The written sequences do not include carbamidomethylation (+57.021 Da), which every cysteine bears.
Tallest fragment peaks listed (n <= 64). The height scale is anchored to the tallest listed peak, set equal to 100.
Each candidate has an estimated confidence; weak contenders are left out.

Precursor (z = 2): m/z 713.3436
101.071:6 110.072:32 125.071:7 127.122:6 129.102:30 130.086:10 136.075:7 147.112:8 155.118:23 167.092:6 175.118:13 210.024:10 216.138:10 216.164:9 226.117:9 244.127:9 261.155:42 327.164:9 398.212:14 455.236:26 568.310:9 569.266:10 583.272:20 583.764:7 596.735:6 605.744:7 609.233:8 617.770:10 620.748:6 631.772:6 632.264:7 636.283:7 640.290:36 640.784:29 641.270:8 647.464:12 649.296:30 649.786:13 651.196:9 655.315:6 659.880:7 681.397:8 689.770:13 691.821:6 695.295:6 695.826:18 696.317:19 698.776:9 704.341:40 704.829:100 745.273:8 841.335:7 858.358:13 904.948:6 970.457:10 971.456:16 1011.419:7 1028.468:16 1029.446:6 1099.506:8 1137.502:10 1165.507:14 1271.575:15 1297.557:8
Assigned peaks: precursor-NH3++ at 704.829; y2 at 261.155; precursor-H2O++ at 704.341; b11++ at 640.290; immonium H at 110.072; y1-H2O at 129.102; y4 at 455.236; b1 at 155.118; b10++ at 583.272; b9 at 1028.468; b8 at 971.456; y11 at 1271.575; y3 at 398.212; b7 at 858.358; y1-NH3 at 130.086; y5 at 568.310; y2-NH3 at 244.127; b3 at 327.164; y9 at 1099.506; b6 at 745.273; y6 at 681.397; y1 at 147.112; y11++ at 636.283; b7-NH3 at 841.335; b11-NH3++ at 631.772; a1 at 127.122
Sequences that fit:
#1 [Delta:H(2)C(2)]-KGDECELLGHNK [probable, 90%]
Calculated monoisotopic mass: 1424.6718 Da | Error: +0.6 ppm | Matched intensity: 57% | Backbone bonds with an ion: 8 of 11 | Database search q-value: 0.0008 | Species: Mus musculus | Precursor neutral mass: 1424.673 Da | Residues whose order the peaks leave open: G2-D3, E4-E6

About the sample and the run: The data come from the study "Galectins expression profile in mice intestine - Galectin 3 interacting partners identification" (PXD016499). Sample source (organism): Mus musculus. Sample details: strain: C57BL/6; material: jejunum enterocytes. The enzyme used for digestion was trypsin. Fragmented using HCD.